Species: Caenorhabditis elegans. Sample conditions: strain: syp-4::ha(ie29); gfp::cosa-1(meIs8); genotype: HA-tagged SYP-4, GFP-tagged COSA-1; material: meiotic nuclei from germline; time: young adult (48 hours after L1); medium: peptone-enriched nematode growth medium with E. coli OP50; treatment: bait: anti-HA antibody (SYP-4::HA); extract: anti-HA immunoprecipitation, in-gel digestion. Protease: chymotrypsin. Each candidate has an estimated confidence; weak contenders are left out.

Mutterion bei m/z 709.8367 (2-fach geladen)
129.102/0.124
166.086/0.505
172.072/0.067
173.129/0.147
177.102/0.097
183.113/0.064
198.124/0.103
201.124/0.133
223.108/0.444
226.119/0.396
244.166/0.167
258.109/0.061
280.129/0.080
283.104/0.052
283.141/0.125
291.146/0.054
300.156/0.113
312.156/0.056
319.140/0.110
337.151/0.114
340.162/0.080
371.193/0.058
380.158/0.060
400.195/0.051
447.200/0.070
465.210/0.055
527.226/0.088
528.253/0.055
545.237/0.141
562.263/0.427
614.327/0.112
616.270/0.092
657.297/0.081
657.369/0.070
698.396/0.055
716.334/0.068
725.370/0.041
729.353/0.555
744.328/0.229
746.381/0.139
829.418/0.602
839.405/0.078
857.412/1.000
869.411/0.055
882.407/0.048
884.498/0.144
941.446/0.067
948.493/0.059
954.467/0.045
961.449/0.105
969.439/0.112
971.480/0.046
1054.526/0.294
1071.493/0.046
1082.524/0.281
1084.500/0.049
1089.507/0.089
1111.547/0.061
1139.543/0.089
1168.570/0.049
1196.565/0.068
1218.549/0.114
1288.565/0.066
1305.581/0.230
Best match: ISEQRDQPQGGGF (99%)
Modifications: none; Molecular formula: C59H91N19O22; Monoisotopic mass: 1417.6586 Da; Intensity explained: 76%; Cleavages seen: 12 of 12; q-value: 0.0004; Protein match: Ras GTPase-activating protein-binding protein gtbp-1 (gtbp-1, Q21351); Precursor neutral mass: 1417.659 Da
Peak identities: {"166.086": "y1", "172.072": "GGG internal", "173.129": "a2", "183.113": "b2-H2O", "198.124": "QP-CO internal", "201.124": "b2", "223.108": "y2", "226.119": "QP internal", "258.109": "EQ internal", "280.129": "y3", "283.141": "PQG internal", "312.156": "b3-H2O", "319.140": "y4-H2O", "337.151": "y4", "340.162": "PQGG internal", "400.195": "QRD internal", "465.210": "y5", "528.253": "QRDQ internal", "545.237": "y6-NH3", "562.263": "y6", "614.327": "b5", "729.353": "b6", "829.418": "a7", "839.405": "b7-H2O", "857.412": "b7", "954.467": "b8", "961.449": "y9", "1054.526": "a9", "1071.493": "y10-H2O", "1082.524": "b9", "1089.507": "y10", "1111.547": "a10", "1139.543": "b10", "1168.570": "a11", "1196.565": "b11", "1218.549": "y11", "1288.565": "y12-NH3", "1305.581": "y12"}